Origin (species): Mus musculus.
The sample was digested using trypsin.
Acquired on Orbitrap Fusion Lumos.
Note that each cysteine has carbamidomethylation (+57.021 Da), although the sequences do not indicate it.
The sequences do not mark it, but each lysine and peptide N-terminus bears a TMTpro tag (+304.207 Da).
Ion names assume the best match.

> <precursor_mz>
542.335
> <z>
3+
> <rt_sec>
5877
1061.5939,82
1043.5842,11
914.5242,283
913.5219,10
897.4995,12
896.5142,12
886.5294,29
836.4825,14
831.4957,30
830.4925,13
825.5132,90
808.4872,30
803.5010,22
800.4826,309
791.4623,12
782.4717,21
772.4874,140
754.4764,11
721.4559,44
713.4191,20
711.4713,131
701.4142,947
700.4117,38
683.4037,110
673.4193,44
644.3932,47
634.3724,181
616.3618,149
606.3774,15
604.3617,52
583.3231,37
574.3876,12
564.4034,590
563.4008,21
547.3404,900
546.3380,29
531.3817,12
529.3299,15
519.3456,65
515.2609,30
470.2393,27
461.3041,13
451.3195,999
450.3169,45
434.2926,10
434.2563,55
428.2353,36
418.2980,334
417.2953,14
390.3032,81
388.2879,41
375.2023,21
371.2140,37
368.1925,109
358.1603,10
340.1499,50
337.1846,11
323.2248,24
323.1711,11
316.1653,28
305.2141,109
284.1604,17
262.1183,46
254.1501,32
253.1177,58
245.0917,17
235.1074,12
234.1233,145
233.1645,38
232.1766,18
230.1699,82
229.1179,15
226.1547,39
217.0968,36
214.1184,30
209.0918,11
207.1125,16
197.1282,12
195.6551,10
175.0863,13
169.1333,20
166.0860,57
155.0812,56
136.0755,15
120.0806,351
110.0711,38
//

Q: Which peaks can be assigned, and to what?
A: 120.08 is F immonium | 155.08 is PG internal | 214.12 is VN internal | 234.12 is NF-CO internal | 254.15 is PGV internal | 262.12 is NF internal | 305.21 is intact tag | 368.19 is PGVN internal | 375.20 is NFL internal | 390.30 is a1 | 418.30 is b1 | 434.29 is y1-NH3 | 451.32 is y1 | 515.26 is PGVNF internal | 519.35 is a2 | 529.33 is b2-H2O | 547.34 is b2 | 564.40 is y2 | 644.39 is b3 | 673.42 is a4 | 683.40 is b4-H2O | 701.41 is b4 | 711.47 is y3 | 772.49 is a5 | 782.47 is b5-H2O | 800.48 is b5 | 808.49 is y4-NH3 | 825.51 is y4 | 886.53 is a6 | 896.51 is b6-H2O | 897.50 is b6-NH3 | 914.52 is b6 | 1043.58 is b7-H2O | 1061.59 is b7

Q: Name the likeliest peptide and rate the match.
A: IEPGVNFLK
ID confidence: near certain

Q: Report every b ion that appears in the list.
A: b1, b2, b3, b4, b5, b6 and b7.

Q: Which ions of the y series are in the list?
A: y1, y2, y3 and y4.